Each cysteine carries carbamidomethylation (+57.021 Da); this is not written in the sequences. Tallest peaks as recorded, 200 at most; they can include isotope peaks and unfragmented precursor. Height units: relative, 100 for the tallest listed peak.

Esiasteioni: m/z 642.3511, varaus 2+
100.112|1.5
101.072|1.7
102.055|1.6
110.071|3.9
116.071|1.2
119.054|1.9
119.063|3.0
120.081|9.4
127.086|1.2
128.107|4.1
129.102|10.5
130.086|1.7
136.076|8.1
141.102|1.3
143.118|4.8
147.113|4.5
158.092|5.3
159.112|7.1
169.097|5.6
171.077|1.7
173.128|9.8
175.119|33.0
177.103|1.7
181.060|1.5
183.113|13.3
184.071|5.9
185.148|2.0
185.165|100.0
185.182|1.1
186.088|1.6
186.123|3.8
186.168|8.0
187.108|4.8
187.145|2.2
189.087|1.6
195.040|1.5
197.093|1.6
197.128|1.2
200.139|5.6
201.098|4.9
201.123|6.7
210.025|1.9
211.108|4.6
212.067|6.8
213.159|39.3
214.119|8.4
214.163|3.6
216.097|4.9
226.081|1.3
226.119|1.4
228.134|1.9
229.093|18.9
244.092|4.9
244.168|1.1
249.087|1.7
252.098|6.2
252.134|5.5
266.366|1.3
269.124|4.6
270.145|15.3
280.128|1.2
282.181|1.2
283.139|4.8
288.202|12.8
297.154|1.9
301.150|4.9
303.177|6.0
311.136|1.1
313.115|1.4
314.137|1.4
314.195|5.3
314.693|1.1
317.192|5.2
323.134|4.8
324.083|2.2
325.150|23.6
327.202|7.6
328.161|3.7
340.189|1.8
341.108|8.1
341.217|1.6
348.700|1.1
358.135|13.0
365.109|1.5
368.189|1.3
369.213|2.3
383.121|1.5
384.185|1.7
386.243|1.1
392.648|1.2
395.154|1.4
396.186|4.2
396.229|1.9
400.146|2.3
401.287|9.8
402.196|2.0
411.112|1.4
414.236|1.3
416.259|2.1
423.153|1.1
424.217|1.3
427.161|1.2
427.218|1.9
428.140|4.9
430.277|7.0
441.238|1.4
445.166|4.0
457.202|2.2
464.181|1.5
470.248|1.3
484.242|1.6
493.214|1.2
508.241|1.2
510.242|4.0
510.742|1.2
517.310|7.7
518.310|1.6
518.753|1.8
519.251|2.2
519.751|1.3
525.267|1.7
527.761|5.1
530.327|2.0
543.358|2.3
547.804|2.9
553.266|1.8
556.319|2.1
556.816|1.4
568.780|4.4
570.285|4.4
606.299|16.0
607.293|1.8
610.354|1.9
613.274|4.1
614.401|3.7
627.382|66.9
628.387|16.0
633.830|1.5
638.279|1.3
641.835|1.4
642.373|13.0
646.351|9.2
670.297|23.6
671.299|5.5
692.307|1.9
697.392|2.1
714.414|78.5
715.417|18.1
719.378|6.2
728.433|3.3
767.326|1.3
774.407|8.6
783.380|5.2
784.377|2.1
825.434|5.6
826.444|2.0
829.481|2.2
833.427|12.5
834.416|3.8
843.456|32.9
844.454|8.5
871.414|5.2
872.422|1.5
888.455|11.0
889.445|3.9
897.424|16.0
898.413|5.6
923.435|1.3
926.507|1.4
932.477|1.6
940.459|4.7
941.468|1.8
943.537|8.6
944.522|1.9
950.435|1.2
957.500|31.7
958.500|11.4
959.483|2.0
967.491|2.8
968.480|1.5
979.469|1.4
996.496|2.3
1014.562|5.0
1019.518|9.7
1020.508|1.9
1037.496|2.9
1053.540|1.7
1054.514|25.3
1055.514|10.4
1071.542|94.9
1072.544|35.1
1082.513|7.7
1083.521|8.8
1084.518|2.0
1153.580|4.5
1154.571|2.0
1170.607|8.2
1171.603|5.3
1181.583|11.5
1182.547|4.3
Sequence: IVNNESPEIIR
Assignment confidence: 0.99
Modifications: none
Calculated mass: 1282.6881 Da
Precursor mass error: -0.4 ppm
Matched intensity: 56%
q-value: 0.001
Organism: Dictyostelium discoideum
Annotated peaks:
mz,ion
175.119,y1
288.202,y2
401.287,y3
530.327,y4
627.382,y5
314.195,y5++
714.414,y6
843.456,y7
957.500,y8
1071.542,y9
1170.607,y10
213.159,b2
327.202,b3
570.285,b5
996.496,b9
158.092,y1-NH3
610.354,y5-NH3
697.392,y6-NH3
470.248,y8-H2O++
1053.540,y9-H2O
1054.514,y9-NH3
527.761,y9-NH3++
1153.580,y10-NH3
424.217,b4-NH3
553.266,b5-NH3
979.469,b9-NH3
185.165,a2
186.123,int. VN-CO
201.098,int. NN-CO
214.119,int. VN
216.097,int. NE-CO
226.081,int. NE-H2O
229.093,int. NN
244.092,int. NE
314.137,int. ESP
328.161,int. VNN
340.189,int. PEI
358.135,int. NNE
427.218,int. SPEI
445.166,int. NNES
457.202,int. VNNE
102.055,immonium E
214.163,b2 M+1
314.693,y5++ M+1
628.387,y5 M+1
715.417,y6 M+1
844.454,y7 M+1
958.500,y8 M+1
1055.514,y9-NH3 M+1
1072.544,y9 M+1
1171.603,y10 M+1

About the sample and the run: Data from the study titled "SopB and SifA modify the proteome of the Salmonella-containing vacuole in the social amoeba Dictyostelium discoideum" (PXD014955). The study's record names Dictyostelium discoideum and Salmonella enterica subsp. enterica serovar Typhimurium str. 14028S. Recorded for this sample: fraction: gel slice 7. Proteins were digested with trypsin. The fragmentation method was HCD, and the measurements were made on Q Exactive.